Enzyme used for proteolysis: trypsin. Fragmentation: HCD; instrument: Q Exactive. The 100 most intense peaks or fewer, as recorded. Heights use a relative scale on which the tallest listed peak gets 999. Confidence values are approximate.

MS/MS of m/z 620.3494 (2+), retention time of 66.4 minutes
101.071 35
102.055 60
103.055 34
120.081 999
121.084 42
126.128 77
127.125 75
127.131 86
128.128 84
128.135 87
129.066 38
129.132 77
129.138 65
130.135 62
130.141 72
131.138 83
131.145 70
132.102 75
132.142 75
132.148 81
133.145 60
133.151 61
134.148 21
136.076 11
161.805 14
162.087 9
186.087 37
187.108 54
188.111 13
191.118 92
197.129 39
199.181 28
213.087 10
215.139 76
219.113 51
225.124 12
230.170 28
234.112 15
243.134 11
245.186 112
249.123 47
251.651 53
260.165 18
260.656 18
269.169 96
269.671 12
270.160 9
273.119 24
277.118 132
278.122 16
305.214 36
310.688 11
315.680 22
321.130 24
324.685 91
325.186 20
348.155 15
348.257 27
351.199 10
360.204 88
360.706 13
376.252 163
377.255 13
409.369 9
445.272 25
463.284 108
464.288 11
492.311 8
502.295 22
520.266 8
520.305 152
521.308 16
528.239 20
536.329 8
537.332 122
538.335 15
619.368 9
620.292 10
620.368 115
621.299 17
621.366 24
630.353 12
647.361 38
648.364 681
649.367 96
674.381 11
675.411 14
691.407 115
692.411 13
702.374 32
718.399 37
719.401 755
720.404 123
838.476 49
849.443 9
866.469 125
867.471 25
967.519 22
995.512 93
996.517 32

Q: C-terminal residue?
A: Leucine or isoleucine, symbol L/I.

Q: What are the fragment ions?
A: imm. Q at 101.071; imm. E at 102.055; imm. F at 120.081; imm. F M+1 at 121.084; reporter at 126.128; reporter at 127.125; reporter at 127.131; reporter at 128.128; reporter at 128.135; reporter at 129.132; reporter at 129.138; reporter at 130.135; reporter at 130.141; reporter at 131.138; reporter at 131.145; reporter at 132.142; reporter at 132.148; reporter at 133.145; reporter at 133.151; reporter at 134.148; internal GQ at 186.087; internal AF-CO at 191.118; internal EL-CO at 215.139; internal AF at 219.113; internal EL-H2O at 225.124; internal EL at 243.134; y2 at 245.186; internal FE-CO at 249.123; internal SGQ at 273.119; internal FE at 277.118; internal FE M+1 at 278.122; tag ion at 305.214; internal AFE at 348.155; a1 at 348.257; b1 at 376.252; b1 M+1 at 377.255; b2-H2O at 445.272; b2 at 463.284; b2 M+1 at 464.288; a3 at 492.311; b3-H2O at 502.295; b3 at 520.305; b3 M+1 at 521.308; a4 at 620.368; a4 M+1 at 621.366; b4-H2O at 630.353; b4 at 648.364; b4 M+1 at 649.367; a5 at 691.407; a5 M+1 at 692.411; b5-NH3 at 702.374; b5 at 719.401; b5 M+1 at 720.404; a6 at 838.476; b6-NH3 at 849.443; b6 at 866.469; b6 M+1 at 867.471; a7 at 967.519; b7 at 995.512; b7 M+1 at 996.517

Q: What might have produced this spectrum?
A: [TMTpro]-ASGQAFELI [high, 99%]

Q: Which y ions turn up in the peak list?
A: y2.